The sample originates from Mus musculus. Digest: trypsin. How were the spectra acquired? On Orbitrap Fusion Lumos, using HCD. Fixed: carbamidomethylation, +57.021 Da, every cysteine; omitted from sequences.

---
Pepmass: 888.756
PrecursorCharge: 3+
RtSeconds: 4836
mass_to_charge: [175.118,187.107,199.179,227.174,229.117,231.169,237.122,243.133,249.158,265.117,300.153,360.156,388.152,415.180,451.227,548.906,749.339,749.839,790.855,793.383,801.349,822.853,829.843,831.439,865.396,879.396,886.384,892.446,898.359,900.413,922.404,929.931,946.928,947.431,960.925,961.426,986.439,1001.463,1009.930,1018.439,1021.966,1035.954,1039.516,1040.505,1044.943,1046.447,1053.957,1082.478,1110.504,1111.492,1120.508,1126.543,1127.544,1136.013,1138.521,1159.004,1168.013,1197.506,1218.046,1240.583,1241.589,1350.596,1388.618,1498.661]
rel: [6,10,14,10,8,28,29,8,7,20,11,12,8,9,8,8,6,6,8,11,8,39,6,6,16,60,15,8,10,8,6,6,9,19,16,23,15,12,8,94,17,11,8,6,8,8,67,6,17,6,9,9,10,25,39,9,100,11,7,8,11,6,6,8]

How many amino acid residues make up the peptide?
Number of residues: 23.

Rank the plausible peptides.
TYLNGDHVTHPDFM(ox)LYDALDVVL
Reliability: 99%
Other possibilities: none close

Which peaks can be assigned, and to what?
b20 2+ at 1168.01, b17 2+ at 1018.44, b18 2+ at 1053.96, b15 2+ at 879.40, b14 2+ at 822.85, b10 at 1138.52, a2 at 237.12, y2 at 231.17, b16 2+ isotope at 961.43, b2 at 265.12, b19 2+ at 1110.50, b16 2+ at 960.93, b9 at 1001.46, internal DAL at 300.15, b20-H2O 2+ at 1159.00, internal DALD at 415.18, b10-H2O at 1120.51, b7 at 801.35, b17-NH3 2+ at 1009.93, b18-H2O 2+ at 1044.94, internal LD at 229.12, b8 at 900.41, b13 2+ isotope at 749.84, b12 at 1350.60, b13 2+ at 749.34

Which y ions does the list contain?
y2.

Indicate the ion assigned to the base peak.
The signal at m/z 1168.013 is annotated b20 2+: the first 20 residues (TYLNGDHVTHPDFMLYDALD), charge 2+.